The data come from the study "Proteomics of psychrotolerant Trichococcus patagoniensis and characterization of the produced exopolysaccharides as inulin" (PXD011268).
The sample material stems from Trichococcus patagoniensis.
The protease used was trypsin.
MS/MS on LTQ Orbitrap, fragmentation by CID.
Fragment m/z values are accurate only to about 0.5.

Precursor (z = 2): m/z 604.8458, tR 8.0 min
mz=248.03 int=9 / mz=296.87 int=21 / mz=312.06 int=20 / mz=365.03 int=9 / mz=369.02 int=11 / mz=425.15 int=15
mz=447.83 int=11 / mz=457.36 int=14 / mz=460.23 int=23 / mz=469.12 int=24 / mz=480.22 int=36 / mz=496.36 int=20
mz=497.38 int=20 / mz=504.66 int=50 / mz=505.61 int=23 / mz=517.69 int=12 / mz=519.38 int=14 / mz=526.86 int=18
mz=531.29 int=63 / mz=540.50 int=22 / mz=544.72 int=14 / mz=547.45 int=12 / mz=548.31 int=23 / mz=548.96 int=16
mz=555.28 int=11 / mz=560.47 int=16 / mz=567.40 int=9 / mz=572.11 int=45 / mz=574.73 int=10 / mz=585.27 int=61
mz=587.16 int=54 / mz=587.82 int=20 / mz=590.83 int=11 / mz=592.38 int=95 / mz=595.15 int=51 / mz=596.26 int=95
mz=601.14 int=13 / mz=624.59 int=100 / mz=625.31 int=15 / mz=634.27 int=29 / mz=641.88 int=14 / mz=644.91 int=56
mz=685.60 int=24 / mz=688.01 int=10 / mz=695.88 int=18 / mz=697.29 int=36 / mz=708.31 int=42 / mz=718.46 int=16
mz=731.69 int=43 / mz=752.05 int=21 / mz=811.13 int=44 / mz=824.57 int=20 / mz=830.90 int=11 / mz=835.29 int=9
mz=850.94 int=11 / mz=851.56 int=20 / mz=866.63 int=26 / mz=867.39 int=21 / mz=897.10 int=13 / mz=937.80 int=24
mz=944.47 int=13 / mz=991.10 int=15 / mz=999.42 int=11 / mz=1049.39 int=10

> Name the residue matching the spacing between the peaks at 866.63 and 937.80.
Peak-to-peak difference 71.17; matches alanine (A), residue mass 71.04.

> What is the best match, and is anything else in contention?
1. ISAANKQAIHR (99%)

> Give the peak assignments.
b5 = 457.36 | y4 = 496.36 | b6-H2O = 567.40 | b6 = 585.27 | prec-H2O 2+ = 596.26 | y5 = 624.59 | y7 = 866.63 | y8 = 937.80